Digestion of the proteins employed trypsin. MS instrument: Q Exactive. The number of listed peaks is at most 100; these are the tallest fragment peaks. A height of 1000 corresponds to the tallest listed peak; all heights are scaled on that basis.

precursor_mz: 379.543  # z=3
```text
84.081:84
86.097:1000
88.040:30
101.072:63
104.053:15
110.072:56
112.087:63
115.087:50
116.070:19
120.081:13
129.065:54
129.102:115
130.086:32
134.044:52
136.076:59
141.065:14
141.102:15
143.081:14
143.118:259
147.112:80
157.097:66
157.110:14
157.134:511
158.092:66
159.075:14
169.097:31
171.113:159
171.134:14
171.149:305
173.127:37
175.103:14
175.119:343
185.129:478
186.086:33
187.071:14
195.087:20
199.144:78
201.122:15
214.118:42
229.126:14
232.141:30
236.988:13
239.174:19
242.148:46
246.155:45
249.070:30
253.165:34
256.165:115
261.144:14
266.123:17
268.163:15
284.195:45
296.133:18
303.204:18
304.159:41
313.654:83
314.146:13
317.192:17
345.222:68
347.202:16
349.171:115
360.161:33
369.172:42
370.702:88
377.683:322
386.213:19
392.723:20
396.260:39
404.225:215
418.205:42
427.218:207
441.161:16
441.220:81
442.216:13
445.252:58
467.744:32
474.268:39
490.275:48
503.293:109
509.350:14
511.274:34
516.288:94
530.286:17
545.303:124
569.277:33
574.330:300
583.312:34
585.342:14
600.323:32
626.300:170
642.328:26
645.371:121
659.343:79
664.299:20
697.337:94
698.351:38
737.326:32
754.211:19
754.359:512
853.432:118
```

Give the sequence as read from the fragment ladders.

The precursor has m/z 379.543 and charge 3+, which gives a neutral mass of 1135.607 Da.

Start at 19.018 (water plus a proton) and follow the y series from the C-terminus:
y1 175.119: +156.101 = R
y2 304.159: +129.040 = E
y3 441.220: +137.061 = H
y4 569.277: +128.057 = Q
y5 626.300: +57.023 = G
y6 697.337: +71.037 = A
y7 754.359: +57.022 = G
y8 853.432: +99.073 = V
Subtract the last y ion from the whole peptide (MH+): 283.18 = a gap (residues unknown)

From a start of one proton (1.007), the b ions read from the N-terminal end:
b2 185.129: +184.122 = a gap that could be A + L/I
b3 284.195: +99.066 = V

The steps fix <gap 184.122>VVGAGQHER, where a mass stands for residues that they leave open.

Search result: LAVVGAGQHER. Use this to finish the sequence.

The gap of 184.122 is LA, calculated 184.121.
Peptide mass: 1135.610 Da (calculated).

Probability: 99%
Peaks accounted for:
- 175.119: y1
- 304.159: y2
- 441.220: y3
- 569.277: y4
- 626.300: y5
- 313.654: y5++
- 697.337: y6
- 349.171: y6++
- 754.359: y7
- 377.683: y7++
- 853.432: y8
- 427.218: y8++
- 185.129: b2
- 284.195: b3
- 158.092: y1-NH3
- 737.326: y7-NH3
- 369.172: y7-NH3++
- 467.744: y9-H2O++
- 157.134: a2
- 129.065: int(GA)
- 129.102: int(VG-CO)
- 143.118: int(AV-CO)
- 157.097: int(VG)
- 171.113: int(AV)
- 171.149: int(VV-CO)
- 186.086: int(GQ)
- 199.144: int(VV)
- 256.165: int(VVG)
- 266.123: int(QH)
- 314.146: int(GAGQ)
- 86.097: L/I immonium
- 101.072: Q immonium
- 110.072: H immonium
- 112.087: R-NH3 immonium